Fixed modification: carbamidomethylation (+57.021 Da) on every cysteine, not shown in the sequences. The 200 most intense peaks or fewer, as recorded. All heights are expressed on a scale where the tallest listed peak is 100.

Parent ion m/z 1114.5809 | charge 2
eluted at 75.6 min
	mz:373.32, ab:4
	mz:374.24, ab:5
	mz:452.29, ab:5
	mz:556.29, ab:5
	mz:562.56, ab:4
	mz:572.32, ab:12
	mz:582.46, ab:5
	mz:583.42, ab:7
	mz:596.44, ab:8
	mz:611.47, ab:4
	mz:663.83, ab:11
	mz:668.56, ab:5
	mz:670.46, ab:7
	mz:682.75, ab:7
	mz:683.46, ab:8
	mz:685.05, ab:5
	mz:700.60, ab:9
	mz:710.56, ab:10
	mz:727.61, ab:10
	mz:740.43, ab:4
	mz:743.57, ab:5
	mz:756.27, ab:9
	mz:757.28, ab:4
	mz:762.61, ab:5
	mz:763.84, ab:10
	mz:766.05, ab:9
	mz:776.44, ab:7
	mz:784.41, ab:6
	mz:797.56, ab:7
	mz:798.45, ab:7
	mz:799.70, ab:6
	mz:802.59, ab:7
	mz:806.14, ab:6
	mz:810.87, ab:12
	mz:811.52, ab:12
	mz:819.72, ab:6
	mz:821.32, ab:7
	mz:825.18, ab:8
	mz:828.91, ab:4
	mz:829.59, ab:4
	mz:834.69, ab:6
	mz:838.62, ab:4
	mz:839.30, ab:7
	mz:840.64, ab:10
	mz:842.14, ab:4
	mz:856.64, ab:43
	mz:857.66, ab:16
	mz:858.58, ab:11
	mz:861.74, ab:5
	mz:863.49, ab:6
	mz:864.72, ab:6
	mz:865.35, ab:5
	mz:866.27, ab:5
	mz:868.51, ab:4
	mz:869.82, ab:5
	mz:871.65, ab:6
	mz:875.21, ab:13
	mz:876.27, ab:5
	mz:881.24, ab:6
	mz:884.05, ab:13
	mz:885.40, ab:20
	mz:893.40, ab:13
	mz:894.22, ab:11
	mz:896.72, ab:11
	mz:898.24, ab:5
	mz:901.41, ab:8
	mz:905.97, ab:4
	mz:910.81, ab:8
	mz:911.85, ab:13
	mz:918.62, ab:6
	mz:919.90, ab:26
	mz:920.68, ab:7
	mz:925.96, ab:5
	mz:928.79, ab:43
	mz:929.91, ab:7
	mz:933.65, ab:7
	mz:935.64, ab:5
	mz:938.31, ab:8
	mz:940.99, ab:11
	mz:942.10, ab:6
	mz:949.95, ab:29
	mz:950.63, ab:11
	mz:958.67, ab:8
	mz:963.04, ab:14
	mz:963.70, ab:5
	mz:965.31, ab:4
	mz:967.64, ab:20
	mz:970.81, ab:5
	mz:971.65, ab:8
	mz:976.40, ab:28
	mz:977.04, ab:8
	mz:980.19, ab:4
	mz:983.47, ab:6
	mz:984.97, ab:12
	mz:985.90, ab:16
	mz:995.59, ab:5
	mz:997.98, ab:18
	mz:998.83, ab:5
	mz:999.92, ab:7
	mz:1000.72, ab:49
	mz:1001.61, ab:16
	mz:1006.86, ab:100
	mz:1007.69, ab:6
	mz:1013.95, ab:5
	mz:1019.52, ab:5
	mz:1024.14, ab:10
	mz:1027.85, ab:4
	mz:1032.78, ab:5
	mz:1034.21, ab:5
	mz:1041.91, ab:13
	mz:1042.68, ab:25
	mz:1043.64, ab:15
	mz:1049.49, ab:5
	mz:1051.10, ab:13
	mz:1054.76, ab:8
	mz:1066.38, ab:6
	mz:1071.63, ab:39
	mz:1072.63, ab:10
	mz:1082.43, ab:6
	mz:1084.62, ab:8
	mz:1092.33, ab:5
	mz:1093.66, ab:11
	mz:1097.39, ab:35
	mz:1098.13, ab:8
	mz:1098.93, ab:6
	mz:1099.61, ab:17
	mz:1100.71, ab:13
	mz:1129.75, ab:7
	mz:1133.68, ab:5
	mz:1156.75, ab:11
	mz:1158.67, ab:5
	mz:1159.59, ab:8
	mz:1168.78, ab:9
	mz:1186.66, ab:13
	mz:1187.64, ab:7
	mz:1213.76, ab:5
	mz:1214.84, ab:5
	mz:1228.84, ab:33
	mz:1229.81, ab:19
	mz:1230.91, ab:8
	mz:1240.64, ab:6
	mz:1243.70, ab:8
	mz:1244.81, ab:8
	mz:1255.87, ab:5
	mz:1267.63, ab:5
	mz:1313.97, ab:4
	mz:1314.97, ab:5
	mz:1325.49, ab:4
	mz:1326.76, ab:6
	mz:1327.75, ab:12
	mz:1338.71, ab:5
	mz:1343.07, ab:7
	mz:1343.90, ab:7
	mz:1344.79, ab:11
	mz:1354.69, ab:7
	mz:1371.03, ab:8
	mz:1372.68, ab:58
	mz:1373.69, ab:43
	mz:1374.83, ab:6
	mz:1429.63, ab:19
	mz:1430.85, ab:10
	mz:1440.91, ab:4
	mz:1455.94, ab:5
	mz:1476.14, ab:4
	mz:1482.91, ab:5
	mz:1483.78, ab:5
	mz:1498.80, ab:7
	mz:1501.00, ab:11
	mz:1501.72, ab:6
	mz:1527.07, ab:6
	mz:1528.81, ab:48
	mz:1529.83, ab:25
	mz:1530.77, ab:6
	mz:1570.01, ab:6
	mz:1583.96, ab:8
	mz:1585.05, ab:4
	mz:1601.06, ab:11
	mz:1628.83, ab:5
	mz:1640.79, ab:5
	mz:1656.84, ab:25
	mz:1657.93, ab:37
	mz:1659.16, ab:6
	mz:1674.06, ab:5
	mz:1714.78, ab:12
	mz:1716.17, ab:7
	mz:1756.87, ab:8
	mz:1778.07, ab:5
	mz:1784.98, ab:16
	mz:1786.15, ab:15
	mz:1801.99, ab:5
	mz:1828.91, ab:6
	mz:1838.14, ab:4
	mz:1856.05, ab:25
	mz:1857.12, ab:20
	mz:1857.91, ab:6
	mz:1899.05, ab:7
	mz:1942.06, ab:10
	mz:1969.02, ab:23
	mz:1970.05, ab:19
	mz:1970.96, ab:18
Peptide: SENPSITRDVSGEGVQQALLK
Estimated confidence: secure, 99%
Alternative assignments: n/a
Modified residues: none
Molecular formula: C93H158N28O35
Intensity explained: 42%
Protein's organism: Bacillus subtilis
Order not fixed by the main ion series: S1-E2, N3-I6, T7-R8, L20-K21
Peak labels: y3 373.32, y5 572.32, y6-17 683.46, y6 700.60, y7 799.70, y8-18 838.62, y8 856.64, y8 iso1 857.66, b8-17 868.51, b8 885.40, b18^2 928.79, y9-18 967.64, b9-17 983.47, b9 1000.72, b9 iso1 1001.61, y19^2 1006.86, y10 1042.68, y10 iso1 1043.64, b10 1099.61, b10 iso1 1100.71, y11 1129.75, a11 1158.67, b11 1186.66, b11 iso1 1187.64, y12 1228.84, y12 iso1 1229.81, b12 1243.70, b12 iso1 1244.81, y13-17 1326.76, b13-18 1354.69, b13 1372.68, b13 iso1 1373.69, b14 1429.63, y14-17 1482.91, y14-17 iso1 1483.78, b15 1528.81, b15 iso1 1529.83, y15-17 1583.96, y15-17 iso1 1585.05, y15 1601.06, a16 1628.83, b16 1656.84, b17 1784.98, b17 iso1 1786.15, b18 1856.05, b18 iso1 1857.12, b19 1969.02, b19 iso1 1970.05

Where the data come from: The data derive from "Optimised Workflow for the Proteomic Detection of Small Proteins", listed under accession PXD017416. The sample derives from Bacillus subtilis subsp. subtilis str. 168. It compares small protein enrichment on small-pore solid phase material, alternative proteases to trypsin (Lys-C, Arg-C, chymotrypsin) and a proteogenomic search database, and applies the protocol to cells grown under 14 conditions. Sample details: strain: 168 trp+; material: cells; extract: Lys-C digest; method: LTQ Orbitrap Elite, CID. Cleavage enzyme: trypsin. Tandem mass spectra were obtained by CID. Low-resolution MS/MS; allow 0.5 m/z on fragment masses.